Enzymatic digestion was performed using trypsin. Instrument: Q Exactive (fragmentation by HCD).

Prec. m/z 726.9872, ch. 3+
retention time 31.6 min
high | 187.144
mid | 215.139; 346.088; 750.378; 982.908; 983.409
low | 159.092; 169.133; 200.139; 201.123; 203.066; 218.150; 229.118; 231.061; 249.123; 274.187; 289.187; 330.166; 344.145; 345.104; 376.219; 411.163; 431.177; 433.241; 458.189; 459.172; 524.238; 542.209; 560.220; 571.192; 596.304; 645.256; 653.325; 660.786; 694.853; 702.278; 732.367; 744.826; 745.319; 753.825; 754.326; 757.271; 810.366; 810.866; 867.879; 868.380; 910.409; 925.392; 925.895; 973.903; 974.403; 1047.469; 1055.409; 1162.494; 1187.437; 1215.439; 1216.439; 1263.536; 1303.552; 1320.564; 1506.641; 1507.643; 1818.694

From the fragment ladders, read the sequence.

The precursor sits at m/z 726.9872 with charge 3+, so the neutral mass is 2177.940 Da.

With water plus a proton (19.018) as the starting point, the y ladder from the C-terminus reads:
y2 218.150: +199.132 = maybe A + K; order not shown
y3 289.187: +71.037 = A
y4 376.219: +87.032 = S
y5 433.241: +57.022 = G
y6 596.304: +163.063 = Y
y7 653.325: +57.021 = G
y8 750.378: +97.053 = P
y9 910.409: +160.031 = C(+57.02)
y10 1047.469: +137.060 = H
y11 1162.494: +115.025 = D
y12 1263.536: +101.042 = T
y13 1320.564: +57.028 = G
y14 1506.641: +186.077 = W
Going from the last y ion to the whole peptide (MH+): 672.31 = unidentified residues

The b-ion series, read from the N-terminus, with a start of 1.007 (one proton):
b2 215.139: +214.132 = maybe L/I + T; order not shown
b3 330.166: +115.027 = D
b5 560.220: +230.054 = maybe D + D

Across the two ladders, b 560.220 to the complement of y 1506.641: 113.09 = L/I

Combined: (214.132 Da)D(230.054 Da)LWGTDHC[Carbamidomethyl]PGYGSA(199.132 Da). These steps give only the mass of each gap. Mass does not tell L from I, so L stands for either.

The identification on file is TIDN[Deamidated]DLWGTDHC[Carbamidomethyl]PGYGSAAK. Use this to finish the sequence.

214.132: TI, 214.132 by calculation
230.054: N[Deamidated]D, 230.054 by calculation
199.132: AK, 199.132 by calculation
Total: 2177.932 Da calculated, 2177.940 Da from the precursor.

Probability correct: 0.98
Matched peaks:
ion	m/z
imm(W)	159.092
a2	187.144
y2-H2O	200.139
y2-NH3	201.123
int(DN[Deamidated]-CO)	203.066
b2	215.139
y2	218.150
int(ID)	229.118
int(DN[Deamidated])	231.061
y3	289.187
b3	330.166
int(IDN[Deamidated])	344.145
int(DN[Deamidated]D)	346.088
y4	376.219
int(GTDH)	411.163
y5	433.241
int(IDN[Deamidated]D)	459.172
y10++	524.238
b5-H2O	542.209
b5	560.220
y6	596.304
y7	653.325
y13++	660.786
y8-H2O	732.367
y14-H2O++	744.826
y14-NH3++	745.319
y8	750.378
y14++	753.825
y14++ isotope	754.326
y15++	810.366
y15++ isotope	810.866
y16++	867.879
y16++ isotope	868.380
y9	910.409
y17++	925.392
y17++ isotope	925.895
y18-H2O++	973.903
y18-NH3++	974.403
y18++	982.908
y18++ isotope	983.409
y10	1047.469
y11	1162.494
y12	1263.536
y13	1320.564
y14	1506.641
y14 isotope	1507.643